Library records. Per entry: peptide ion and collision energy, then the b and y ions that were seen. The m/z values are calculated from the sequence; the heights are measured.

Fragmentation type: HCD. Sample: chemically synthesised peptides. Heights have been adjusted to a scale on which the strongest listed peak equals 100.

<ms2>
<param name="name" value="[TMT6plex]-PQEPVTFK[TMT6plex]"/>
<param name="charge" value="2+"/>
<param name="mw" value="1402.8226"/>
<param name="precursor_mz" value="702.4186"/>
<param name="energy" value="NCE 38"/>
<productMz>820.51 584.32 455.28 624.39 376.28 523.34 780.45 681.38 881.49 949.56 723.46 1028.56 1077.61 327.22</productMz>
<height>100 92 53 52 50 31 18 13 13 12 7 7 3 2</height>
<label>"y5" "b3" "b2" "y3" "y1" "y2" "b5" "b4" "b6" "y6" "y4" "b7" "y7" "b1"</label>
</ms2>

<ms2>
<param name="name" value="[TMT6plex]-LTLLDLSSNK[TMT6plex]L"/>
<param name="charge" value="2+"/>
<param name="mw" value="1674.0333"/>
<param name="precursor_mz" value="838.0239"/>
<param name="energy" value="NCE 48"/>
<productMz>343.25 444.30 785.50 557.39 489.36 670.47 777.47 603.40 690.43 890.55 898.58 1005.58 985.61 1118.66</productMz>
<height>100 82 42 31 13 10 9 7 7 5 4 4 2 2</height>
<label>"b1" "b2" "b5" "b3" "y2" "b4" "y5" "y3" "y4" "y6" "b6" "y7" "b7" "y8"</label>
</ms2>

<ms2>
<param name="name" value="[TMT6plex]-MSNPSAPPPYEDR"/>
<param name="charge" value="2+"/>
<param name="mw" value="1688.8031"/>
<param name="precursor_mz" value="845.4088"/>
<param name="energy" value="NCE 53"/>
<productMz>175.12 562.29 361.21 448.24 290.15 746.37 659.34 679.30 776.36 873.41 817.41 419.19 582.25</productMz>
<height>100 91 77 59 32 17 14 9 7 7 6 4 3</height>
<label>"y1" "b3" "b1" "b2" "y2" "b5" "b4" "y5" "y6" "y7" "b6" "y3" "y4"</label>
</ms2>

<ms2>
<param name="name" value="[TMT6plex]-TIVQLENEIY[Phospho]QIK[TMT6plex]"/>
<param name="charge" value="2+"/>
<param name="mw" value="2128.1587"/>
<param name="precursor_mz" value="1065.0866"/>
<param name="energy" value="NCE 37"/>
<productMz>376.28 444.30 331.22 671.43 543.37 1156.64 617.42 784.51 489.36 1027.60 913.56 860.45 1269.73 1216.62</productMz>
<height>100 85 76 68 66 29 26 26 24 24 23 22 16 15</height>
<label>"y1" "b2" "b1" "b4" "b3" "b8" "y3" "b5" "y2" "b7" "b6" "y4" "b9" "y7"</label>
</ms2>

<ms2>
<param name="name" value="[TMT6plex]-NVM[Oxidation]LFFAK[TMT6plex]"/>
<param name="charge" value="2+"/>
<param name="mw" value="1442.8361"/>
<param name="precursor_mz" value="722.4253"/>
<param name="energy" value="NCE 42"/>
<productMz>344.21 443.28 376.28 447.31 594.38 741.45 854.53 590.32 703.40 850.47 997.54 1068.57</productMz>
<height>100 51 47 39 33 24 12 11 4 3 2 1</height>
<label>"b1" "b2" "y1" "y2" "y3" "y4" "y5" "b3" "b4" "b5" "b6" "b7"</label>
</ms2>

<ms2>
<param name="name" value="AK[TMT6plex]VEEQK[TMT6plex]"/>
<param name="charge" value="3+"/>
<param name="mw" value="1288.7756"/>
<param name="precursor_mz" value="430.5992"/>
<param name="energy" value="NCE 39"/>
<productMz>429.30 376.28 504.33 528.37 633.38 657.41 762.42</productMz>
<height>100 57 30 29 25 13 8</height>
<label>"b2" "y1" "y2" "b3" "y3" "b4" "y4"</label>
</ms2>

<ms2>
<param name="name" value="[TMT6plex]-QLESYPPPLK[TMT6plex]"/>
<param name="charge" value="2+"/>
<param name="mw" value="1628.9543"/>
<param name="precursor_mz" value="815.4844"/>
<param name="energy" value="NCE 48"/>
<productMz>358.23 600.36 376.28 586.41 471.31 683.47 687.39 489.36 780.52 850.45</productMz>
<height>100 45 41 32 30 28 21 8 5 2</height>
<label>"b1" "b3" "y1" "y3" "b2" "y4" "b4" "y2" "y5" "b5"</label>
</ms2>

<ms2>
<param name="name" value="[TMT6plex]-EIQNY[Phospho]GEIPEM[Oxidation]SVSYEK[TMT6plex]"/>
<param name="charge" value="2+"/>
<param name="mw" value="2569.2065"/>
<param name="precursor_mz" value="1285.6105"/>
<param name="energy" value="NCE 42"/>
<productMz>359.21 376.28 472.30 600.36 755.41 505.32 714.40 1143.49 668.38 941.51 957.43 854.48 1014.45 1256.58</productMz>
<height>100 44 41 27 23 19 18 18 15 6 6 4 4 4</height>
<label>"b1" "y1" "b2" "b3" "y4" "y2" "b4" "b7" "y3" "y6" "b5" "y5" "b6" "b8"</label>
</ms2>

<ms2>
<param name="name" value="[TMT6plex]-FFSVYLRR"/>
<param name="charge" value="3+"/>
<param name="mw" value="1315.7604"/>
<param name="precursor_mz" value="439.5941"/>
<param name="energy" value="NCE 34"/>
<productMz>175.12 611.34 377.24 524.31 304.19 470.77 571.83 710.41 444.30 607.37 222.66 331.22 353.72 397.24 873.47 166.11 706.44 793.47 940.54 986.55</productMz>
<height>100 60 34 33 24 22 21 20 15 14 10 8 8 7 6 2 2 2 2 2</height>
<label>"y1" "b3" "b1" "b2" "y4^2" "y7^2" "b7^2" "b4" "y3" "y4" "y3^2" "y2" "y5^2" "y6^2" "b5" "y2^2" "y5" "y6" "y7" "b6"</label>
</ms2>